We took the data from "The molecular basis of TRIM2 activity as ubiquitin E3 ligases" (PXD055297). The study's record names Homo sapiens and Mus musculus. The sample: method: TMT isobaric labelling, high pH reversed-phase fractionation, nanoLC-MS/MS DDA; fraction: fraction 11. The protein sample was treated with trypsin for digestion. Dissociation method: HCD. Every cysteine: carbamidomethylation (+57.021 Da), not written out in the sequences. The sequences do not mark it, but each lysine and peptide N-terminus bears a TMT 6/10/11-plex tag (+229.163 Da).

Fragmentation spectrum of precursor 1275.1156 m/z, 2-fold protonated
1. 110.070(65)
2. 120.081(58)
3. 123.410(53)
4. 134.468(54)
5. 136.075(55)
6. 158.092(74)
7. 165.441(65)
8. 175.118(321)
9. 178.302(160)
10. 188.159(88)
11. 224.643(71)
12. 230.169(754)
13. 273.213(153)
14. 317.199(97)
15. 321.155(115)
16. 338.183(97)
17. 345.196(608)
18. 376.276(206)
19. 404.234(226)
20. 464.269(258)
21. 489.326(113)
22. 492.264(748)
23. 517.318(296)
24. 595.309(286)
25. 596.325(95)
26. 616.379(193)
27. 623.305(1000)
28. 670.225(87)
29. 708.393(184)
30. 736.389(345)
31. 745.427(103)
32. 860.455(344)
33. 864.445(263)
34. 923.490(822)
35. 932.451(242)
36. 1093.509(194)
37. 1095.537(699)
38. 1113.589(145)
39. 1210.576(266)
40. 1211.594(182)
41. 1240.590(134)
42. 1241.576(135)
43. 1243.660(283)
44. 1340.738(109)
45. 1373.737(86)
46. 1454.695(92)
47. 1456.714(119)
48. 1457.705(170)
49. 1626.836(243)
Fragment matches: 175.118 y1 | 338.183 y2 | 708.393 y6 | 923.490 y9 | 1095.537 y11 | 1210.576 y12 | 1456.714 y14 | 345.196 b1 | 492.264 b2 | 623.305 b3 | 736.389 b4 | 864.445 b5 | 1093.509 b8 | 1240.590 b9 | 1454.695 b11 | 158.092 y1-NH3 | 321.155 y2-NH3 | 317.199 a1 | 464.269 a2 | 595.309 a3 | 120.081 imm F | 136.075 imm Y | 230.169 whole tag | 1457.705 y14 isotope
Match: DFMIQGGDFVN(+0.98)GDGTGVASIYR - secure, 99%
Modifications: deamidation on N11
Chemical formula: C109[13C]4H170N27[15N]O37S
Theoretical neutral mass: 2548.2107 Da
Intensity explained: 67%
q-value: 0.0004
Residues whose order the peaks leave open: G6-D8, G12-D13, G14-G16, V17-I20